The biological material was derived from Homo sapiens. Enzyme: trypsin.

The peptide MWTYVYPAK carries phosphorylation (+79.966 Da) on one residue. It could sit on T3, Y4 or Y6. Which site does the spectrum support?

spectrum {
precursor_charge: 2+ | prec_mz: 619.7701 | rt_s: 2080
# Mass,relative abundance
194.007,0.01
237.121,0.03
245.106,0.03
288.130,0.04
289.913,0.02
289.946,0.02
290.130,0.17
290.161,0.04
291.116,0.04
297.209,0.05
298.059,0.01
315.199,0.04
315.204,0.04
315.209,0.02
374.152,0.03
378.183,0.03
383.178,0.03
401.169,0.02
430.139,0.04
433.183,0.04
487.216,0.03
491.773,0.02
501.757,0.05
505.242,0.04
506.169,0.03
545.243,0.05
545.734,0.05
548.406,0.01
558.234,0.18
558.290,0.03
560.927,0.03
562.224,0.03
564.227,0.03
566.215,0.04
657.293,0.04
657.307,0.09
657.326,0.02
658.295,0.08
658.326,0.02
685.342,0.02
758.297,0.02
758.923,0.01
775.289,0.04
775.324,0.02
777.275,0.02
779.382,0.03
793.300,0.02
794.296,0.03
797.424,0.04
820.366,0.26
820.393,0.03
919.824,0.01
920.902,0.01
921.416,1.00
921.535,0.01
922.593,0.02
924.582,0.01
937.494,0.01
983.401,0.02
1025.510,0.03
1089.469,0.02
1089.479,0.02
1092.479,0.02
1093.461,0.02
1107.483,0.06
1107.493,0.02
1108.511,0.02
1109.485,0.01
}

Modified at Y6: MWTYVY[Phospho]PAK. The ion evidence from y4 at 558.234 and y5 at 657.307 matches a modified Y6 and not a modification on Y4. Looking at y4 at 558.234, y5 at 657.307 and y6 at 820.366, the match is with Y6, not with T3.

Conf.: confident
Identified fragments: 290.130 is a2; 315.204 is y3; 401.169 is b3-H2O; 506.169 is internal-YVY[Phospho]; 545.243 is y8-H2O^2; 545.734 is y8-NH3^2; 558.234 is y4; 564.227 is b4-H2O; 657.307 is y5; 820.366 is y6; 921.416 is y7; 1089.479 is y8-H2O; 1107.493 is y8